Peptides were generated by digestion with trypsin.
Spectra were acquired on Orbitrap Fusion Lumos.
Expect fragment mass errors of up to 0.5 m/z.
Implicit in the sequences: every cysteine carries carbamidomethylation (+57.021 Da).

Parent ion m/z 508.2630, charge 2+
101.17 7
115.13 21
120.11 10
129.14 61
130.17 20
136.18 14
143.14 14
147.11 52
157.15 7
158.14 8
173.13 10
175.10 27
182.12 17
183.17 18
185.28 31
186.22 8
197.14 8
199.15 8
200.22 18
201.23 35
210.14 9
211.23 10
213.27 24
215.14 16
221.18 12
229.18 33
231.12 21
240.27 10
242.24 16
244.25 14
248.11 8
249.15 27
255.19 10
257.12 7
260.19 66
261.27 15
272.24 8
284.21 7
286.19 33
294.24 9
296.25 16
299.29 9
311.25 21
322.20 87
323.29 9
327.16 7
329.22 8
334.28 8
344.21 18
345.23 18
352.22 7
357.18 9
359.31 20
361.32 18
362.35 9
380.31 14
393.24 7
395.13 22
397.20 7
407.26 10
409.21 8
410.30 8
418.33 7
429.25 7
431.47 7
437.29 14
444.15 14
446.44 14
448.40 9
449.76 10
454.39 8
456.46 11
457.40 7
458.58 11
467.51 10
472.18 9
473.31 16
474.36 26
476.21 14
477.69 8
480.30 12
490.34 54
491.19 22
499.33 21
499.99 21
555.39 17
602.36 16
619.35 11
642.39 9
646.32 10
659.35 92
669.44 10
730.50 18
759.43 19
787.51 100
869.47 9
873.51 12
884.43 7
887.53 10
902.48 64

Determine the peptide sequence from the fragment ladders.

The precursor at m/z 508.2630, charge 2+, has a neutral mass of 1014.511 Da.

The y ions, taken from the C-terminus, build up from water plus a proton (19.018):
y1 175.10: +156.08 = R
y3 359.31: +184.21 = a gap that could be A + L/I, or P + S
y4 474.36: +115.05 = D
y5 602.36: +128.00 = K/Q
y6 659.35: +56.99 = G
y7 730.50: +71.15 = A
y8 787.51: +57.01 = G
y9 902.48: +114.97 = D
Final y -> MH+: 113.04 = L/I

b series, read from the N-terminus, beginning at a proton (1.007):
b2 229.18: +228.17 = a gap that could be D + L/I, or E + V, or M + P, or N + N
b3 286.19: +57.01 = G
b4 357.18: +70.99 = A

From these steps alone: LDGAG(K/Q)D<184.21>R. I and L are not distinguished.

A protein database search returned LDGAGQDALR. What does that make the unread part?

184.21 = AL (calculated 184.121)
Whole peptide: calculated 1014.509 Da, measured 1014.511.

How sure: confident
Peak annotations: y8 at 787.51, y6 at 659.35, y9 at 902.48, a2 at 201.23, b3 at 286.19, b2 at 229.18, y1 at 175.10, y4 at 474.36, p-18^2 at 499.33, y3 at 359.31, y7 at 730.50, y5 at 602.36, b2-18 at 211.23, b4 at 357.18, y6-17 at 642.39, a4 at 329.22, y1-17 at 158.14, y1-18 at 157.15, b5-17 at 397.20, y9-18 at 884.43